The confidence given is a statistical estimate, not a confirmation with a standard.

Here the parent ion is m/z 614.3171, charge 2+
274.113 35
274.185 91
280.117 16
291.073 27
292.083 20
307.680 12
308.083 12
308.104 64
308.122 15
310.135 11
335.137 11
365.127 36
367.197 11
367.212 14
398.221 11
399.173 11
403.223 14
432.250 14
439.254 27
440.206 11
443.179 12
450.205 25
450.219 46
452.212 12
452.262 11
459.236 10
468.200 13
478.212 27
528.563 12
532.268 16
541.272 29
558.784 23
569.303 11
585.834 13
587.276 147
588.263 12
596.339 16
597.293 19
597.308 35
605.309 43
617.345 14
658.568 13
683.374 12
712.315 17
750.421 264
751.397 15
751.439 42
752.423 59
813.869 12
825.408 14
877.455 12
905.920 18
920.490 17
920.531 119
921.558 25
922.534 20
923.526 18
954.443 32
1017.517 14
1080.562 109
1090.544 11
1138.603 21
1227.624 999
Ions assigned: 274.185 (y2), 403.223 (y3), 750.421 (y6), 432.250 (y7²⁺), 920.531 (y8), 1080.562 (y9), 308.104 (b2), 365.127 (b3), 478.212 (b4), 712.315 (b6), 825.408 (b7), 954.443 (b8), 596.339 (y5-NH3), 367.197 (y6-NH3²⁺), 452.262 (y8-NH3²⁺), 532.268 (y9-NH3²⁺), 605.309 (precursor-H2O²⁺), 1227.624 (precursor), 439.254 (int(PLEV)), 468.200 (int(C(+57.02)GLH))
Assignment: FC(+57.02)GLHPLEVR
P(correct): 0.99
Elemental formula: C55H86N16O14S
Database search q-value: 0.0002
From protein: Conserved hypothetical cytosolic protein (CCNA_03401, A0A0H3CET9)
Protein positions: 28-37
Taxon: Caulobacter vibrioides
Precursor neutral mass: 1226.620 Da
Specificity: one end was not made by the enzyme
Order not shown by the fragments: H5-P6, V9-R10

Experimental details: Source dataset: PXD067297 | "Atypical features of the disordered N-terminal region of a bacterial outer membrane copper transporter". Sample: Caulobacter vibrioides NA1000. Sample details: strain: NA1000; medium: PYE. Protease: trypsin. Tandem mass spectra were obtained on timsTOF Pro.